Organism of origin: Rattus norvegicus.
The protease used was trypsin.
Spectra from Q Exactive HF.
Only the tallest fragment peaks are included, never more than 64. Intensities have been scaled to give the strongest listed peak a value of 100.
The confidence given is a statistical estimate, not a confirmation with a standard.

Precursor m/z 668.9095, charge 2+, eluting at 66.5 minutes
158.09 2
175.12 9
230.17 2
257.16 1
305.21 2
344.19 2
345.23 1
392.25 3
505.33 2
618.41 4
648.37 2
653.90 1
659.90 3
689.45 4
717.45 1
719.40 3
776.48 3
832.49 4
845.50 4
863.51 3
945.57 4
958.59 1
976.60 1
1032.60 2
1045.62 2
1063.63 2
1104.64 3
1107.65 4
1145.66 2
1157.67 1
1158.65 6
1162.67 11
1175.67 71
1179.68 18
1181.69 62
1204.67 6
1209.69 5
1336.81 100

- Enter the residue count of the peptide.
  A total of 10 residues.

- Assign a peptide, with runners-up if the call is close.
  {"(+304.21)-SLLASSLSVR": 0.99}

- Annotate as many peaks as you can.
  y(1)-NH3+ 158.09
y(1)+ 175.12
y(2)-NH3+ 257.16
tag ion 305.21
y(3)-NH3+ 344.19
b(1)+ 392.25
b(2)+ 505.33
b(3)+ 618.41
y(6)+ 648.37
precursor-H2O++ 659.90
b(4)+ 689.45
y(7)+ 719.40
b(5)+ 776.48
y(8)+ 832.49
b(6)-H2O+ 845.50
b(6)+ 863.51
y(9)+ 945.57
b(7)-H2O+ 958.59
b(7)+ 976.60
b(8)-H2O+ 1045.62
b(8)+ 1063.63
precursor+ 1336.81

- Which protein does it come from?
  Ethylmalonyl-CoA decarboxylase (Echdc1, Q6AYG5), residues 4 to 13.